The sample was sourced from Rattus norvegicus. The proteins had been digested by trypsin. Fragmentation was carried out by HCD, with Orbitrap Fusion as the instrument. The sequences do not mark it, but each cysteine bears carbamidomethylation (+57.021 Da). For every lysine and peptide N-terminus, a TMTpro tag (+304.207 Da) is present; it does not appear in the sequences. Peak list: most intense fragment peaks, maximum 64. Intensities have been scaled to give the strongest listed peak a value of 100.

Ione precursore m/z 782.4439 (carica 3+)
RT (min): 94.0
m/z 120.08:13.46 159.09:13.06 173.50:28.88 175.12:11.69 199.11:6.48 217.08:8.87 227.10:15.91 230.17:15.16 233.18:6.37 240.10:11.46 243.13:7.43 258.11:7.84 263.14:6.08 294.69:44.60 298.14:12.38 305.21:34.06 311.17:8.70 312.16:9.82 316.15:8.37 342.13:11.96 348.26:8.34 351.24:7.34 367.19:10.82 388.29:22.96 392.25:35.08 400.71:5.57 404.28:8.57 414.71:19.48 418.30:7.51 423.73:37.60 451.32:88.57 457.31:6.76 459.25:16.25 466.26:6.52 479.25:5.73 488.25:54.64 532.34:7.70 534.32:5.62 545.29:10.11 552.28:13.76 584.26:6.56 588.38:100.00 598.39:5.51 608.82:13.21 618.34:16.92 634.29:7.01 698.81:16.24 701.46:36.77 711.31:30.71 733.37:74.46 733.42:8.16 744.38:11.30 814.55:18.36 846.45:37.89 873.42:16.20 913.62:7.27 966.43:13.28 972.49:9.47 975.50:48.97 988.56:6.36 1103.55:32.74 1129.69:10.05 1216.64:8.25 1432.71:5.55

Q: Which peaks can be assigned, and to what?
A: 451.32 y1, 588.38 y2, 294.69 y2^2, 701.46 y3, 351.24 y3^2, 814.55 y4, 913.62 y5, 457.31 y5^2, 1129.69 y7, 392.25 b1, 618.34 b3, 733.37 b4, 846.45 b5, 975.50 b6, 1103.55 b7, 1216.64 b8, 1432.71 b10, 199.11 int. PE-CO, 217.08 int. SE, 227.10 int. PE, 240.10 int. EQ-H2O, 243.13 int. LE, 258.11 int. EQ, 298.14 int. SEV-H2O, 316.15 int. SEV, 342.13 int. PED, 584.26 int. PEDLE, 305.21 tag ion

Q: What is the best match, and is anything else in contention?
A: SPEDLEQISEVLIHK 99%

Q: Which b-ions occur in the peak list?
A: b1, b3, b4, b5, b6, b7, b8 and b10.

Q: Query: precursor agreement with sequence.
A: -1.6 ppm, based on a calculated m/z of 782.4451.

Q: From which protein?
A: Sortilin-related VPS10 domain containing receptor 1 (Sorcs1, A0A8I6AEA1), residues 1049 to 1063.